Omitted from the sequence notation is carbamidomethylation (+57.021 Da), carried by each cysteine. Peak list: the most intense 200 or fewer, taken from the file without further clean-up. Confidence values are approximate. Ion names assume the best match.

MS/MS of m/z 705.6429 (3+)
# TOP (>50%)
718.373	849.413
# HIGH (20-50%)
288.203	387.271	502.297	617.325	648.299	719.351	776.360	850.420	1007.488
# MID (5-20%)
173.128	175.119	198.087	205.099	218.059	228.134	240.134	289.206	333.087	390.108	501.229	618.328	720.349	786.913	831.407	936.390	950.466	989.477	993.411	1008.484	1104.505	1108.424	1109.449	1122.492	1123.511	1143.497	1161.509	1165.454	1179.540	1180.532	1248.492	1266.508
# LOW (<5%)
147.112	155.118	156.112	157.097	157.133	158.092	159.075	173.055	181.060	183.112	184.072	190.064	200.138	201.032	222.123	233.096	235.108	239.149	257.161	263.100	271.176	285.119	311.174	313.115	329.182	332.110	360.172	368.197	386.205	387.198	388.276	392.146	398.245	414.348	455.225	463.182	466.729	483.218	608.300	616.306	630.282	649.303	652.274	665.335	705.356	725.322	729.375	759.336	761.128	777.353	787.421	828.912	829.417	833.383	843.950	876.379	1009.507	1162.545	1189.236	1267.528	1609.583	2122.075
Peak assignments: 175.12: y_1 +R; 288.20: y_2 +I; 387.27: y_3 +V; 502.30: y_4 +D; 617.33: y_5 +D; 718.37: y_6 +T; 849.41: y_7 +M; 950.47: y_8 +T; 1007.49: y_9 +G; 1179.54: y_11 +GD; 257.16: b_2 +KQ; 386.21: b_3 +E; 501.23: b_4 +D; 648.30: b_5 +F; 360.17: b_6(2+) +A; 776.36: b_7 +G; 936.39: b_8 +C; 993.41: b_9 +G; 1108.42: b_10 +D; 1165.45: b_11 +G; 1266.51: b_12 +T; 158.09: y_1-NH3; 271.18: y_2-NH3; 831.41: y_7-H2O; 466.73: y_8-H2O(2+); 989.48: y_9-H2O; 1104.51: y_10-H2O; 1161.51: y_11-H2O; 239.15: b_2-H2O; 240.13: b_2-NH3; 368.20: b_3-H2O; 483.22: b_4-H2O; 630.28: b_5-H2O; 759.34: b_7-NH3; 1248.49: b_12-H2O; 159.08: internal GT; 173.06: internal GD; 190.06: internal GC-CO; 205.10: internal TM-CO; 218.06: internal GC; 233.10: internal TM; 332.11: internal TDD; 333.09: internal CGD; 390.11: internal GCGD; 392.15: internal EDF; 463.18: internal EDFA; 289.21: y_2 13C; 388.28: y_3 13C; 618.33: y_5 13C; 649.30: b_5 13C; 850.42: y_7 13C; 1008.48: y_9 13C
Top hit: KQEDFAGCGDGTMTDDVIR - 99%
PTMs: only the fixed ones | Matched intensity: 74% | Cleavages seen: 17 of 18 | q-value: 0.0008 | Precursor neutral mass: 2113.907 Da | Order taken from the database: K1-Q2

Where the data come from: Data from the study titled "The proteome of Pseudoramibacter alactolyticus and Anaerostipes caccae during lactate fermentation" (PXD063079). The study covers Anaerostipes caccae and Pseudoramibacter alactolyticus. The sample: material: cells; time: mid-exponential phase. Proteolytic enzyme: trypsin. Fragmentation by HCD; spectra measured on Q Exactive.